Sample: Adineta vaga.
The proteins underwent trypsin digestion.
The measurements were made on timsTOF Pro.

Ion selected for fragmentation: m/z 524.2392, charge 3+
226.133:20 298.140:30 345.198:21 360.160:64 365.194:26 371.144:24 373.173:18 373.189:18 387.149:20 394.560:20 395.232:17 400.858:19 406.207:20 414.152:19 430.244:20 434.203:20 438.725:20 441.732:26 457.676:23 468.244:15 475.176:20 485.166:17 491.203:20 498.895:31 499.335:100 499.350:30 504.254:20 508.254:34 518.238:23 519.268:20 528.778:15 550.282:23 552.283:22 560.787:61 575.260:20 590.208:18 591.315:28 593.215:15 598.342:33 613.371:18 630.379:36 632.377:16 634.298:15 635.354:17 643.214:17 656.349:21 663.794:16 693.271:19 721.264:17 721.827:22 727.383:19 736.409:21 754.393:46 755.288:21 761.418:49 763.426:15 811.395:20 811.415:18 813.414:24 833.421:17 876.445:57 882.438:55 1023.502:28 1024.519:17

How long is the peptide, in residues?
13 residues.

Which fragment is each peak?
499.335 [y4], 630.379 [y5], 761.418 [y6], 876.445 [y7], 438.725 [y7²⁺], 1023.502 [y8], 560.787 [y9²⁺], 518.238 [p-H2O³⁺]

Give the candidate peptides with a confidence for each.
GYDDPFDMMPVKR
Match confidence: confident